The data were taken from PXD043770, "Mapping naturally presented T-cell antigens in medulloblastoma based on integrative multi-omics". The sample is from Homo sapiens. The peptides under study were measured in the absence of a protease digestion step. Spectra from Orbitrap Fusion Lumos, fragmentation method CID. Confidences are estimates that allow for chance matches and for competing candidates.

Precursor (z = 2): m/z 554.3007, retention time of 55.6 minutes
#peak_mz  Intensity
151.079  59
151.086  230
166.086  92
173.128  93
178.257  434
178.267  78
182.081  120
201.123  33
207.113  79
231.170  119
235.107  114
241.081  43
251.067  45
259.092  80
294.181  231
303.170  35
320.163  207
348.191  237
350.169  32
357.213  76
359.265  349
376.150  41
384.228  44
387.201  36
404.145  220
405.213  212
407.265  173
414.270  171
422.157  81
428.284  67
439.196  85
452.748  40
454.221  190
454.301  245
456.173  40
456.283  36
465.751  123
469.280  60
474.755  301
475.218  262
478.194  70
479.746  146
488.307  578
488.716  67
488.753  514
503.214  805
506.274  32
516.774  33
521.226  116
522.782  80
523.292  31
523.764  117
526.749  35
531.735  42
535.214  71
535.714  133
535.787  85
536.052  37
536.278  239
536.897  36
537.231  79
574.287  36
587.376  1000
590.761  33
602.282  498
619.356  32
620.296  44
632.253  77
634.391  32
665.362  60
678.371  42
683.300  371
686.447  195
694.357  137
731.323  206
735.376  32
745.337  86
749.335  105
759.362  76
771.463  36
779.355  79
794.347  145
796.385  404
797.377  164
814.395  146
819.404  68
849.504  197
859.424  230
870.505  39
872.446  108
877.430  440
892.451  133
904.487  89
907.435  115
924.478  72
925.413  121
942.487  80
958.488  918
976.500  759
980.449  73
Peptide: EEYVVEKVL
Assignment confidence: very strong
Modified residues: none
Chemical formula: C51H82N10O17
Calculated mass: 1106.5859 Da
Precursor mass error: +0.8 ppm
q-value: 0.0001
Order not fixed by the main ion series: none
Assignments: {"y2+": 231.170, "b2-H2O+": 241.081, "b2+": 259.092, "internal VEK": 357.213, "y3+": 359.265, "b3-H2O+": 404.145, "b3+": 422.157, "internal VVEK": 456.283, "b8-H2O++": 479.746, "y4+": 488.307, "b8++": 488.753, "b4-H2O+": 503.214, "b4+": 521.226, "y5+": 587.376, "b5-H2O+": 602.282, "b5+": 620.296, "y6+": 686.447, "b6-H2O+": 731.323, "b6+": 749.335, "y7+": 849.504, "b7-H2O+": 859.424, "b7+": 877.430, "b8-H2O+": 958.488, "b8+": 976.500}